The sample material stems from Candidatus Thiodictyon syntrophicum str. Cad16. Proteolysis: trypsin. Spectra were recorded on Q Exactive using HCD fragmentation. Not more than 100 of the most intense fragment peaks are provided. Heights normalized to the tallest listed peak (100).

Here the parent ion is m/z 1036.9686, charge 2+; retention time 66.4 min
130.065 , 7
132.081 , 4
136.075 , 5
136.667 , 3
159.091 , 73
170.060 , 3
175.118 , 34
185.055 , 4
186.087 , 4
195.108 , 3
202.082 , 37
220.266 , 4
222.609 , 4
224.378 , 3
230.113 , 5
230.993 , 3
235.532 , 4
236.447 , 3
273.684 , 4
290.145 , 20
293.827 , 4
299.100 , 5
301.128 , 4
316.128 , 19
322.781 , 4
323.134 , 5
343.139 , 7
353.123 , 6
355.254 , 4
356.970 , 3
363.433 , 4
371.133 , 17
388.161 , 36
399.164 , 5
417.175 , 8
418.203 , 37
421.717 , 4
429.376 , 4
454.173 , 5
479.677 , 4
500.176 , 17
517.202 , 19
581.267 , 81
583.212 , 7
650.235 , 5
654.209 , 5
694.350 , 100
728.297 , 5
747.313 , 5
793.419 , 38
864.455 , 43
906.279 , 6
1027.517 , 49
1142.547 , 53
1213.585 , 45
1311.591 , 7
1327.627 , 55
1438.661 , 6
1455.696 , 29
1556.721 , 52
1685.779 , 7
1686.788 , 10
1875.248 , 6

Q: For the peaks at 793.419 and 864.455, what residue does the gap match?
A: gap=71.036; residue=alanine (A); residue mass=71.037

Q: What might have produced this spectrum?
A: SNWETQNADYAVLYQDR
Estimated confidence: 99%

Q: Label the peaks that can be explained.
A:
ion	m/z
imm. Y	136.08
imm. W	159.09
y1	175.12
b2-NH3	185.06
int(NA)	186.09
b2	202.08
int(TQ)	230.11
y2	290.15
int(NW)	301.13
int(WE)	316.13
b3-NH3	371.13
b3	388.16
int(WET-H2O)	399.16
int(WET)	417.18
y3	418.20
b4-NH3	500.18
b4	517.20
y4	581.27
y5	694.35
b6-H2O	728.30
y6	793.42
y7	864.46
y8	1027.52
y9	1142.55
y10	1213.59
y11	1327.63
y12-NH3	1438.66
y12	1455.70
y13	1556.72
y14	1685.78
y14 isotope	1686.79